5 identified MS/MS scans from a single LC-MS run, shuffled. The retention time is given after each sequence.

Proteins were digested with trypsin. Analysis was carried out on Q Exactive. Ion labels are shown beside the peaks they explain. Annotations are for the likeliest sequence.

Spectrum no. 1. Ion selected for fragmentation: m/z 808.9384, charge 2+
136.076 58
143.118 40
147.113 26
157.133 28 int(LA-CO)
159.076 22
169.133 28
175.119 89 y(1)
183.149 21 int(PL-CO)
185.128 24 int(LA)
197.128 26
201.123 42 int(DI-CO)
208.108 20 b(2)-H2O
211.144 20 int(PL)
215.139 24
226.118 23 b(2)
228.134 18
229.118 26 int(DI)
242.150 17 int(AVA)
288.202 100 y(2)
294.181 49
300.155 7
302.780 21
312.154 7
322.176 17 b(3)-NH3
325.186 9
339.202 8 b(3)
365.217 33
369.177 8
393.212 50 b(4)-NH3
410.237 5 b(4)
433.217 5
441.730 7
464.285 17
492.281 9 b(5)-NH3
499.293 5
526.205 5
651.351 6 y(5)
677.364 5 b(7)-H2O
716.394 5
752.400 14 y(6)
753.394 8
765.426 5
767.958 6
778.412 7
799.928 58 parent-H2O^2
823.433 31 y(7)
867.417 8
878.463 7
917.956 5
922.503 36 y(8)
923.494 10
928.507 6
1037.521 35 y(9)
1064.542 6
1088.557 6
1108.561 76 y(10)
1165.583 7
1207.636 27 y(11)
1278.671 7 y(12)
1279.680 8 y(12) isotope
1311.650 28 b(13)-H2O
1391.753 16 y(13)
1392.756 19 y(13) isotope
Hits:
  QPLAVADVATTFDIR (99%)
Retention time: 79.5 min

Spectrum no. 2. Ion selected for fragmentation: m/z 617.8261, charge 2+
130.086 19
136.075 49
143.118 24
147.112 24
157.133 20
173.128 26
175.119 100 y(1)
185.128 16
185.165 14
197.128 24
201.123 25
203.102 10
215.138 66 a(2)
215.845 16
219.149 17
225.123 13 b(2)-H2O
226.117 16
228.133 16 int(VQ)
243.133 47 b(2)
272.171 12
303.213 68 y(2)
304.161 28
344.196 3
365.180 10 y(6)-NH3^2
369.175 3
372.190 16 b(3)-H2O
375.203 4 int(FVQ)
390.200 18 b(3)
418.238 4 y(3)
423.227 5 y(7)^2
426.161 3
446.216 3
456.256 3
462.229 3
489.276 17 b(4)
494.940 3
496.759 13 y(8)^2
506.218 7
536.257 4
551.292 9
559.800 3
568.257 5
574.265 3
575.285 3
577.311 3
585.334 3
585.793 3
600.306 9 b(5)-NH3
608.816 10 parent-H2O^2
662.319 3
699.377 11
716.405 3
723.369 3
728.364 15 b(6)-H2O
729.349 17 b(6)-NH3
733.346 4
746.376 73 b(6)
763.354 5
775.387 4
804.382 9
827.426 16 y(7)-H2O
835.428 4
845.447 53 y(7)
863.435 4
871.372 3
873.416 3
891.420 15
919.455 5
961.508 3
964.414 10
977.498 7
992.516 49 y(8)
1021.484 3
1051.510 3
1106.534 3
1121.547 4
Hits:
  ELFVQEADKR (99%)
Retention time: 38.7 min

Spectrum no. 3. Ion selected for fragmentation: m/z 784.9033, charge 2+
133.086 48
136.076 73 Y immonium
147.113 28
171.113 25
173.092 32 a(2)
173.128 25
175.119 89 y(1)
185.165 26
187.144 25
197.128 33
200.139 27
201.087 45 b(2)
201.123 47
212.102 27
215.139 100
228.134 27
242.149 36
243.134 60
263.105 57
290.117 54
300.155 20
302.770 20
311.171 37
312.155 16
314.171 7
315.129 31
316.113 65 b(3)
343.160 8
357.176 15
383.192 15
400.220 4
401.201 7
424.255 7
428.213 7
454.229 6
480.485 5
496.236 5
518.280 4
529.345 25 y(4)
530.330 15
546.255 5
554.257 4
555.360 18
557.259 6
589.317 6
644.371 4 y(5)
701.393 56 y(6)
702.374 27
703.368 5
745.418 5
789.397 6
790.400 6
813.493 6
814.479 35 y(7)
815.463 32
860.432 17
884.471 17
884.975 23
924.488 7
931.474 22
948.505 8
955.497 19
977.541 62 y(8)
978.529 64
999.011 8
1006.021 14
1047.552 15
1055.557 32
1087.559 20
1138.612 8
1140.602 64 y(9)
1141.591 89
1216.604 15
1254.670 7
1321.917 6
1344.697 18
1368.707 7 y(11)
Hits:
  AEDIYYIGDLIQR (99%)
Retention time: 78.5 min

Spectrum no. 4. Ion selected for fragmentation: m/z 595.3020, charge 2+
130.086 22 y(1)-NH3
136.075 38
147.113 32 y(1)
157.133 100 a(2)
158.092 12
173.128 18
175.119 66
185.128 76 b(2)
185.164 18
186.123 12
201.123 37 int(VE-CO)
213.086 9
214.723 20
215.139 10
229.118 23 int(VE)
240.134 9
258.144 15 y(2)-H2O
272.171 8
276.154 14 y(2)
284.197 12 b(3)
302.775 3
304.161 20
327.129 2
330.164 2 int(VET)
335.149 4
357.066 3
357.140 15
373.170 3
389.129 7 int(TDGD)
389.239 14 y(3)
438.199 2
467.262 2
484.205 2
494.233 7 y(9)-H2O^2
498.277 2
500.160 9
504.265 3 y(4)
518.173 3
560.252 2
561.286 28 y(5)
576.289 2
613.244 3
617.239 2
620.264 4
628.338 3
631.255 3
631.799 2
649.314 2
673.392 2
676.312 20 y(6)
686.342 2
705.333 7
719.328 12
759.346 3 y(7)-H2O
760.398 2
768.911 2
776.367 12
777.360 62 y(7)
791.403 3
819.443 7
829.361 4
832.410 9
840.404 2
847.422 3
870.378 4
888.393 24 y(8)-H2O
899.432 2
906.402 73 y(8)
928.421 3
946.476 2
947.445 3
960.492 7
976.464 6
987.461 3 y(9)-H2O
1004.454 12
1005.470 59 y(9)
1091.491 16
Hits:
  ALVETDGDIEK (99%)
Retention time: 37.7 min

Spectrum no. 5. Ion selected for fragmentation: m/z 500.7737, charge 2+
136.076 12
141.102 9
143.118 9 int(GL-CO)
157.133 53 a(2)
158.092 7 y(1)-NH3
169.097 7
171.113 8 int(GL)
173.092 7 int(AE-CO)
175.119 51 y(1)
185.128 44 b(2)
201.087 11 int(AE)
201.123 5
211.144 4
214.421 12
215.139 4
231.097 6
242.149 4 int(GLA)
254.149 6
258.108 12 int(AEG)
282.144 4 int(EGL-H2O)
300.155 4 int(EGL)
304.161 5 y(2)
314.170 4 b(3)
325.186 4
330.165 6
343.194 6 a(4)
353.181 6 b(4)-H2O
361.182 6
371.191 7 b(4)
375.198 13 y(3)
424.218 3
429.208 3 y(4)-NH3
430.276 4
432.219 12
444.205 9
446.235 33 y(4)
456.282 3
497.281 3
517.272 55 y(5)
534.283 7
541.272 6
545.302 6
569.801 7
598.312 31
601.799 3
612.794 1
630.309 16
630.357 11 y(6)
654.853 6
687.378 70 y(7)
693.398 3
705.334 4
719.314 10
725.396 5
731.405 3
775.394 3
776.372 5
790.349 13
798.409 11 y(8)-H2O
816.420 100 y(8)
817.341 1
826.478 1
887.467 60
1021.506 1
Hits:
  IAEGLAAAER (99%)
Retention time: 34.8 min